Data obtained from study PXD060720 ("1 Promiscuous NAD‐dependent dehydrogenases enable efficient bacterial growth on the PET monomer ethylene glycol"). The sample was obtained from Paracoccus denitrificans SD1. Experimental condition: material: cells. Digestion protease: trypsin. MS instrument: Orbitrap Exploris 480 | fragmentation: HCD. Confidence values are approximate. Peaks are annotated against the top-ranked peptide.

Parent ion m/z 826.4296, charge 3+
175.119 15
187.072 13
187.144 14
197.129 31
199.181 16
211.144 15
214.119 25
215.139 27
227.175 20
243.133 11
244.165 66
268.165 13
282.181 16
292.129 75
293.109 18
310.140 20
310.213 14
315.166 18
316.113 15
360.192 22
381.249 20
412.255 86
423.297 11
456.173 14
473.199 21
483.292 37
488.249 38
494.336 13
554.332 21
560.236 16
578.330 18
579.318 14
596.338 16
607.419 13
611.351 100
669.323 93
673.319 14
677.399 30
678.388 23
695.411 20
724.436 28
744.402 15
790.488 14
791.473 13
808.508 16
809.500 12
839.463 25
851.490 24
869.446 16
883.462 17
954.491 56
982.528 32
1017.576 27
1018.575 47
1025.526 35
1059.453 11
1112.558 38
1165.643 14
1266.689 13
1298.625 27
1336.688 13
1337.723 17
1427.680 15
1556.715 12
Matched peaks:
y7 611.351
y4 412.255
y2 244.165
y10 954.491
y12 1112.558
y5 483.292
y11 1025.526
b7-H2O 677.399
y8 724.436
y14 1298.625
int LE-CO 215.139
b2 214.119
y9 839.463
b7-NH3 678.388
y6 554.332
int LL 227.175
b7 695.411
int PIAV 381.249
b3 315.166
b6-H2O 578.330
b6 596.338
int LL-CO 199.181
int PIA 282.181
int PI 211.144
y15 1427.680
int EEG 316.113
b8-H2O 790.488
b6-NH3 579.318
int EG 187.072
int PIAVLL 607.419
int PIAVL 494.336
b8-NH3 791.473
y16 1556.715
int LE 243.133
Top candidate: VNTPIAVLLEEGESADDIGAAPAPK (0.99)
Modified residues: none
Precursor mass error: -1.1 ppm
Intensity explained: 57%
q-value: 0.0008
Protein: Acetyltransferase component of pyruvate dehydrogenase complex (Pden_3890, A1B8W2)
Residues: 70-94
Precursor neutral mass: 2476.267 Da
Order not fixed by the main ion series: V1-N2, P4-A6, G12-E13, P22-A23, P24-K25